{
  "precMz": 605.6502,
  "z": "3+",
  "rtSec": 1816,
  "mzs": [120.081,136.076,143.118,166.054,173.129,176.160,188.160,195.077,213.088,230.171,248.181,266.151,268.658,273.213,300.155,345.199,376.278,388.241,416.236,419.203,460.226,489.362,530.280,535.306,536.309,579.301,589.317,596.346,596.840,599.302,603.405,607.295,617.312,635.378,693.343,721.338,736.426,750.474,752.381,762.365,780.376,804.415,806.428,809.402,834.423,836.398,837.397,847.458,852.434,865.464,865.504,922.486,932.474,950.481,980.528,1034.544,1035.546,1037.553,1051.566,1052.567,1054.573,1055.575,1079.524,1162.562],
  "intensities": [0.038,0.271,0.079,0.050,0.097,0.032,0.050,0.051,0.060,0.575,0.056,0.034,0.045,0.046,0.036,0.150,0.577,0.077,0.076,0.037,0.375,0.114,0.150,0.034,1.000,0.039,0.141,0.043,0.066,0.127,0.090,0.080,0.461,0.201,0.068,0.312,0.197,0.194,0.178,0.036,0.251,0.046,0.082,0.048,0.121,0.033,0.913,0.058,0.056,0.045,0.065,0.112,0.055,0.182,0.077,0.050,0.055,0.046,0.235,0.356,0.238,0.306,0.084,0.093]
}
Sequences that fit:
#1 [+229.1629]-GENSYGLETVC[+57.0215]K[+229.1629] [high]
Mods: a TMT 6/10/11-plex tag on the N-terminus, carbamidomethylation on C11 and a TMT 6/10/11-plex tag on K12 | Formula: C72[13C]8H129N17[15N]2O26S | Theoretical neutral mass: 1813.9286 Da | Share of listed intensity explained: 60% | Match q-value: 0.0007 | Protein: Phosphatidylinositol-3,5-bisphosphate 3-phosphatase MTMR2 (Mtmr2, A6JN73) | Protein positions: 145-156 | Measured neutral mass: 1813.929 Da | Order taken from the database: G1-E2
Peak assignments: 376.278 = y1, 536.309 = y2, 268.658 = y2^2+, 635.378 = y3, 736.426 = y4, 865.464 = y5, 416.236 = b2, 530.280 = b3, 617.312 = b4, 780.376 = b5, 837.397 = b6, 950.481 = b7, 1079.524 = b8, 847.458 = y5-18, 599.302 = b4-18, 762.365 = b5-18, 932.474 = b7-18, 1162.562 = b9-18, 388.241 = a2, 589.317 = a4, 752.381 = a5, 809.402 = a6, 922.486 = a7, 300.155 = internal-GLE, 136.076 = imm(Y), 230.171 = tag ion

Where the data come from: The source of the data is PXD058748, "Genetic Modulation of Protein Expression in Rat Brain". Sample source (organism): Rattus norvegicus. Sample conditions: material: whole brain. Protein digestion was performed with trypsin. Fragment spectra were generated by HCD and measured on Orbitrap Fusion.